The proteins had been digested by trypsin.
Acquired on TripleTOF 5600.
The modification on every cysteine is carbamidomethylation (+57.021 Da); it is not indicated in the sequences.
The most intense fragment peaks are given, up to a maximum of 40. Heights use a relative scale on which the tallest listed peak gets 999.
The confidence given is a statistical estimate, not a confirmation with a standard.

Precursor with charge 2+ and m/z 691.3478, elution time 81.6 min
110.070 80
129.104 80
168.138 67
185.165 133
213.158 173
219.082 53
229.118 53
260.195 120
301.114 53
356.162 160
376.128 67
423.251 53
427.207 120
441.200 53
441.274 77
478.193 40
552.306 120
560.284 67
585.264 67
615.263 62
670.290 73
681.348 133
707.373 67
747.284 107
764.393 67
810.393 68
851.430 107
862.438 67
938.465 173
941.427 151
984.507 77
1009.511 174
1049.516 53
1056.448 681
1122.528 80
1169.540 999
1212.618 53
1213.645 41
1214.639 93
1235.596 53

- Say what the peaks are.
  y2 +IK (260.20), y4 +EY (552.31), y5 +E (681.35), y6 +E (810.39), y7 +M (941.43), y8 +D (1056.45), y9 +L (1169.54), y9++ (585.26), b2 +VL (213.16), b4 +LD (441.27), b10 (1235.60), y1-H2O (129.10), a2 (185.17), LD internal (229.12)

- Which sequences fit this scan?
  VLLDMEEEYIK
Est. probability: 0.99